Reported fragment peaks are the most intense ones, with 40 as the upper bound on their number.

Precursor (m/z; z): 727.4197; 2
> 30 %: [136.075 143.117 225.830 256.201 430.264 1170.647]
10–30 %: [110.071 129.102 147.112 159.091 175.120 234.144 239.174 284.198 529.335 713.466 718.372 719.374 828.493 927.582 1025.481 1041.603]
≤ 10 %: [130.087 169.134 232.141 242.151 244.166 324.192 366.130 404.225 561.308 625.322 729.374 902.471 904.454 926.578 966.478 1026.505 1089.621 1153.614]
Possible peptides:
1. [Carbamidomethyl]-IIENVDVITRPK (55%)
2. other (45%)
Annotated peaks: 147.112 (y1), 244.166 (y2), 713.466 (y6), 828.493 (y7), 1041.603 (y9), 1170.647 (y10), 284.198 (b2), 129.102 (y1-H2O), 130.087 (y1-NH3), 1153.614 (y10-NH3), 143.117 (a1), 256.201 (a2)

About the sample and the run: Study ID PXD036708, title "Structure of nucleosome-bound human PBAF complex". The specimen is from Homo sapiens. Recorded for this sample: strain: Expi293F; material: purified recombinant PBAF complex bound to acetylated nucleosome; treatment: DSS cross-linking with ADP-BeF3. Cleavage enzyme: trypsin. The mass spectrometer used was Q Exactive, with HCD as the fragmentation method.